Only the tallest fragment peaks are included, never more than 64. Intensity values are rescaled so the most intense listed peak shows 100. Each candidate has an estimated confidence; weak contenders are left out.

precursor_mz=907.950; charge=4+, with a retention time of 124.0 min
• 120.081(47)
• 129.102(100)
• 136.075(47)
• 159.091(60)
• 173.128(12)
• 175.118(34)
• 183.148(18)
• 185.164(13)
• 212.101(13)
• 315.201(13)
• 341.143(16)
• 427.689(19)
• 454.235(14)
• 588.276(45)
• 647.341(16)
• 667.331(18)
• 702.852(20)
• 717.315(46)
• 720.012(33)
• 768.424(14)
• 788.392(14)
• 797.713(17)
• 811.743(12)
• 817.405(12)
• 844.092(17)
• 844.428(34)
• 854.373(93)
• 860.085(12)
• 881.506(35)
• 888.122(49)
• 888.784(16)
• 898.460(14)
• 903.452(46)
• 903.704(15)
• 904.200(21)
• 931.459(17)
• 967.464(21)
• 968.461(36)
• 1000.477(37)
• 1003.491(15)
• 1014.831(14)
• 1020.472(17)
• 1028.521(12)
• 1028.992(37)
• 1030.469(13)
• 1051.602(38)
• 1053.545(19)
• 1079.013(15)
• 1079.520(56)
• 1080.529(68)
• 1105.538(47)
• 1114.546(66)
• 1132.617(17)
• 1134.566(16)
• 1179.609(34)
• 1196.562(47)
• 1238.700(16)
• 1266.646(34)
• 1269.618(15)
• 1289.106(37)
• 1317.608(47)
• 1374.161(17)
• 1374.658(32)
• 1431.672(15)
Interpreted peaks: y6 (854.373) | y8 (1080.529) | y19++ (1114.546) | W immonium (159.091) | y18++ 13C (1079.520) | y22++ (1317.608) | Y immonium (136.075) | y19-H2O++ (1105.538) | prec-NH3++++ (903.452) | y5 (717.315) | y4 (588.276) | b10 (1051.602) | y21++ (1289.106) | y7 13C (968.461) | b8 (881.506) | y9 (1179.609) | y1 (175.118) | y10 (1266.646) | y23++ 13C (1374.658) | y7 (967.464) | y6++ (427.689) | y20+++ (797.713) | y15++ (931.459) | y23++ (1374.161) | int. PNE (341.143) | y18++ (1079.013) | prec-NH3++++ 13C (903.704) | b7 (768.424) | b3 (315.201) | int. PN (212.101) | y13++ (817.405)
Likeliest peptide: KVSPNELILGWYATGHDITEHSVLIHEYYSR with an M+1 precursor
Confidence: 90%
Runners-up: none found
Calculated mass: 3626.8158 Da
Intensity explained: 59%
Precursor neutral mass: 3627.771 Da (M+1 peak)
Residues the ladder does not order: K1-S3, P4-L7, T14-H16, D17-I18, T19-H21, Y28-S30

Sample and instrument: Derived from Homo sapiens. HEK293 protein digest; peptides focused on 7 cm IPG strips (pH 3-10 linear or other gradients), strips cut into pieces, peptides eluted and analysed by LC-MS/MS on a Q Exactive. Conditions of this sample: run type: fraction series; strain: HEK293; material: cells; dose: 1 mg peptide; fraction: 03. The enzyme used for digestion was trypsin. Fragmented by HCD.